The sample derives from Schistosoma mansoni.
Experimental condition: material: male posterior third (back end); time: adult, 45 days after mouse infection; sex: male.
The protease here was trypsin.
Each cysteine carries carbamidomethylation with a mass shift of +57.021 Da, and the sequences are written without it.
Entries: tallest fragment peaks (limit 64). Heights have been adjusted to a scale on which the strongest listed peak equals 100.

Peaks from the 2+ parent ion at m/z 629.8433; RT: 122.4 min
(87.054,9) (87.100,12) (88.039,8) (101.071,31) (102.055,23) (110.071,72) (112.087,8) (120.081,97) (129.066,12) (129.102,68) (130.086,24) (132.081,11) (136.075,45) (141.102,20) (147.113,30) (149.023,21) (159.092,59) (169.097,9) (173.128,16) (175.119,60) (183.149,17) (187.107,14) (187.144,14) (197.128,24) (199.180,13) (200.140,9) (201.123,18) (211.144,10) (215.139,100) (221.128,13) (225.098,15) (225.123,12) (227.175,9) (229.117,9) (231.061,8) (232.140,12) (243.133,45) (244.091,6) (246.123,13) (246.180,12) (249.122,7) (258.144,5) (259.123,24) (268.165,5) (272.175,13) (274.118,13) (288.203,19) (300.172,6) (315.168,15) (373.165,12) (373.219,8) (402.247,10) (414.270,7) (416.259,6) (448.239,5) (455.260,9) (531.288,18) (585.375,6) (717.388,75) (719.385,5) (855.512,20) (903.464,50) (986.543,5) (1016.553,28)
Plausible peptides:
#1 EILWSVENIR (prob. 99%)
Chemical formula: C57H91N15O17 | Matched intensity: 37% | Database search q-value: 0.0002 | From protein: Staphylococcal nuclease domain-containing protein (A0A5K4F452) | Position in protein: 174-183 | Protein's organism: Schistosoma mansoni | Residues the ladder does not order: E1-I2, S5-V6
Marked peaks:
* 87.054 = Imm-N
* 102.055 = a1
* 112.087 = Imm-R-NH3
* 159.092 = Imm-W
* 175.119 = y1
* 215.139 = a2
* 225.123 = b2-H2O
* 243.133 = b2
* 288.203 = y2
* 402.247 = y3
* 531.288 = y4
* 717.388 = y6
* 903.464 = y7
* 1016.553 = y8